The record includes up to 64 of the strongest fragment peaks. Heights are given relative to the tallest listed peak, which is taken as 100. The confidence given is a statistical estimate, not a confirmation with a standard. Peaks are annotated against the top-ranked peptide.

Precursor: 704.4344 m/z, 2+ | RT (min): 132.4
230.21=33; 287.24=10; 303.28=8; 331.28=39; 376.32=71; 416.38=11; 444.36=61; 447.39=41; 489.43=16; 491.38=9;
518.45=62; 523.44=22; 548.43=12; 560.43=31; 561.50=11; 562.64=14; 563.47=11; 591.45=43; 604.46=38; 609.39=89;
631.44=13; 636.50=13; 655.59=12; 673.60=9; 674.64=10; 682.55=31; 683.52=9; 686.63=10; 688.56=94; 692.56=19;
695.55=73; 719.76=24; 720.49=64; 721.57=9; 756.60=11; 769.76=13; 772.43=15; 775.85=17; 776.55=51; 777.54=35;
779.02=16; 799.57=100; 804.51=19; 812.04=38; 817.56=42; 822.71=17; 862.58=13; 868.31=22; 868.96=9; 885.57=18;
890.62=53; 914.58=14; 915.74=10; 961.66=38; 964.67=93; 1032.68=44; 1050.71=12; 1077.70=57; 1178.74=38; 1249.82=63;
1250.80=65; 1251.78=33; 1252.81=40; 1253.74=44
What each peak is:
ion	m/z
a1	303.28
b1	331.28
y1	376.32
a2	416.38
b2	444.36
y2	447.39
y3	518.45
b3	591.45
y4	631.44
y5	688.56
prec-H2O++	695.55
b4	720.49
b4 iso1	721.57
y6	817.56
a6	862.58
b6	890.62
b7	961.66
y7	964.67
b8	1032.68
y8	1077.70
Candidate: (+229.16)-TIFQ(+0.98)GIAAK(+229.16) - secure
Modified residues: a TMT 6/10/11-plex tag on the N-terminus, deamidation on Q4 and a TMT 6/10/11-plex tag on K9; Formula: C60[13C]8H112N12[15N]2O17; Monoisotopic mass: 1406.8539 Da; Error: +0.2 ppm; Bonds covered: 8 of 8; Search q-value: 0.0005; Source protein: 6-phosphogluconate dehydrogenase, decarboxylating (PGD, P52209); Neutral mass: 1406.854 Da

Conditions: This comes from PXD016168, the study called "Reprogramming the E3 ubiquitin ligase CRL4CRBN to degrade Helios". This sample is of Homo sapiens origin. The sample: run type: fraction series; strain: Jurkat; material: cells; health: T-cell acute lymphoblastic leukemia cell line; time: 4 hours; tmt channels: vehicle (DMSO) x3, ALV1 1 µM, ALV2 1 µM; fraction: 14. Digest: trypsin. The measurements used Orbitrap Fusion Lumos as the mass spectrometer and CID for fragmentation. MS2 resolution: low (0.5 m/z tolerance).